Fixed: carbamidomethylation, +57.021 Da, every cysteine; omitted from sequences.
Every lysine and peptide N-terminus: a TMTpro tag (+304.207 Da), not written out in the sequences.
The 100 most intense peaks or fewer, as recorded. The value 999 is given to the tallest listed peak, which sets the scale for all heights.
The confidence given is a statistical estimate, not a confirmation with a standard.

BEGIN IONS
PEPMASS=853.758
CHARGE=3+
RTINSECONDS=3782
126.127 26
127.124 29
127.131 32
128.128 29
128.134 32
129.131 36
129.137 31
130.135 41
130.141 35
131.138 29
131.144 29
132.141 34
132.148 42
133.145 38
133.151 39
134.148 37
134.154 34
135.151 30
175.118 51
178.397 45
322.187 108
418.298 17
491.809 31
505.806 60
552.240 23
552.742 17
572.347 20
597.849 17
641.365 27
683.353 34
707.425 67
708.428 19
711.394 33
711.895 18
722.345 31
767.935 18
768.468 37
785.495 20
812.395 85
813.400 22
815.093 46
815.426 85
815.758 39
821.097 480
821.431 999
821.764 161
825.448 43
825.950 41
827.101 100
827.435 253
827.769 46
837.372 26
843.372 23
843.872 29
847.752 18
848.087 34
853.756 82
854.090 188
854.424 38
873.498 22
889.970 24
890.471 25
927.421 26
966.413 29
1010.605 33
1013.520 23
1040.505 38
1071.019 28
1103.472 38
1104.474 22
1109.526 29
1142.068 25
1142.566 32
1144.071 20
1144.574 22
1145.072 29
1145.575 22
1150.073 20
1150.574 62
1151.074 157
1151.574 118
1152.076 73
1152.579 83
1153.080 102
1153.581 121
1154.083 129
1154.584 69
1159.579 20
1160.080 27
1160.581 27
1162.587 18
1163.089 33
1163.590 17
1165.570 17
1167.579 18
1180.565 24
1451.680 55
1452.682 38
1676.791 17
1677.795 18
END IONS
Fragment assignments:
- reporter ion, 126.127
- reporter ion, 127.124
- reporter ion, 127.131
- reporter ion, 128.128
- reporter ion, 128.134
- reporter ion, 129.131
- reporter ion, 129.137
- reporter ion, 130.135
- reporter ion, 130.141
- reporter ion, 131.138
- reporter ion, 131.144
- reporter ion, 132.141
- reporter ion, 132.148
- reporter ion, 133.145
- reporter ion, 133.151
- reporter ion, 134.148
- reporter ion, 134.154
- reporter ion, 135.151
- y1, 175.118
- b6++, 505.806
- b2-NH3, 572.347
- b8++, 597.849
- b9++, 641.365
- y5, 683.353
- b11-H3PO4++, 711.394
- b11-H3PO4++ isotope, 711.895
- b12-H3PO4++, 767.935
- b4-NH3, 768.468
- b4, 785.495
- y6, 812.395
- y6 isotope, 813.400
- parent-H3PO4+++, 821.097
- parent-H3PO4+++ isotope, 821.431
- parent-H3PO4+++ 2nd isotope, 821.764
- b13-H3PO4++, 825.448
- b13-H3PO4++ isotope, 825.950
- parent-H2O+++, 847.752
- parent-NH3+++, 848.087
- parent+++, 853.756
- parent+++ isotope, 854.090
- parent+++ 2nd isotope, 854.424
- b14-H3PO4++, 889.970
- b14-H3PO4++ isotope, 890.471
- y7, 927.421
- b6, 1010.605
- y8, 1040.505
- b16++, 1071.019
- y9-H3PO4, 1109.526
- y10-H3PO4, 1180.565
- y13-H3PO4, 1451.680
- y13-H3PO4 isotope, 1452.682
- y15-H3PO4, 1676.791
- y15-H3PO4 isotope, 1677.795
Plausible peptides:
  QRPVPQPSSAS(+79.97)LDEYTLMR (confidence 99%)
Modified residues: phosphorylation on S11; Monoisotopic mass: 2558.2525 Da; Explained intensity: 59%; Protein: Insulin receptor substrate 2 (IRS2, Q9Y4H2); Protein's organism: Homo sapiens

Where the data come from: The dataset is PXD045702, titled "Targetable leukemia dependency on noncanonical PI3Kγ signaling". Sample species: Homo sapiens. Conditions of this sample: extract: phosphopeptide enrichment (Fe-NTA). The proteins were cleaved with trypsin. The spectra come from Orbitrap Fusion Lumos, and fragmentation was by HCD.